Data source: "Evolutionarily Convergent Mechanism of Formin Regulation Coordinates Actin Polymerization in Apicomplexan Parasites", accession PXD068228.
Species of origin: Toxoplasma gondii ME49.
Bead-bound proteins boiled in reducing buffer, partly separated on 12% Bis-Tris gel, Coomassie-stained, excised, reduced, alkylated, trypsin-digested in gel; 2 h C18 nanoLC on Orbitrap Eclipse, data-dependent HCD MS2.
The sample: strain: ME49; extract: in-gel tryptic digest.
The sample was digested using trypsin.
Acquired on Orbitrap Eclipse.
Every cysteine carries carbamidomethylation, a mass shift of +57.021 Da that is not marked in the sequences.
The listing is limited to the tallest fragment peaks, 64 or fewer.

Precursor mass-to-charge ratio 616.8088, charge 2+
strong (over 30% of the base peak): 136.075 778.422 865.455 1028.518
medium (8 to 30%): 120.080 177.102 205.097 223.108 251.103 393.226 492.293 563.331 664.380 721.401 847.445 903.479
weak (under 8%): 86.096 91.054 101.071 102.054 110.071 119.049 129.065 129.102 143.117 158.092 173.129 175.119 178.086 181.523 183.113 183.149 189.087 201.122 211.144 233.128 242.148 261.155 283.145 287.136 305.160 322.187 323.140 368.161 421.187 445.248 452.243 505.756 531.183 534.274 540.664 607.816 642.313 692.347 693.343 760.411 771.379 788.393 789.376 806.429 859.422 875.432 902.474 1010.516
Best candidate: GFYSGGTAVAFR (confidence 99%)
Elemental formula: C57H81N15O16 | Explained intensity: 80% | Bond coverage: 10 of 11 | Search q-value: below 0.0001 | Protein's organism: Toxoplasma gondii | Residues the ladder does not order: G1-F2
Assignments: 865.46 (y9), 136.08 (immonium Y), 778.42 (y8), 1028.52 (y10), 177.10 (a2), 721.40 (y7), 120.08 (immonium F), 563.33 (y5), 205.10 (b2), 393.23 (y3), 664.38 (y6), 847.45 (y9-H2O), 251.10 (int(YS)), 492.29 (y4), 223.11 (int(YS-CO)), 175.12 (y1), 322.19 (y2), 760.41 (y8-H2O), 368.16 (b3), 1010.52 (y10-H2O), 505.76 (y10-H2O++), 287.14 (int(GGTA)), 305.16 (y2-NH3), 158.09 (y1-NH3)
Another precursor seems to contribute: LSEPLSALCGGK/2 at m/z 616.32, with 201.12 (b2), 261.16 (y3), 421.19 (y4), 534.27 (y5), 902.47 (y9)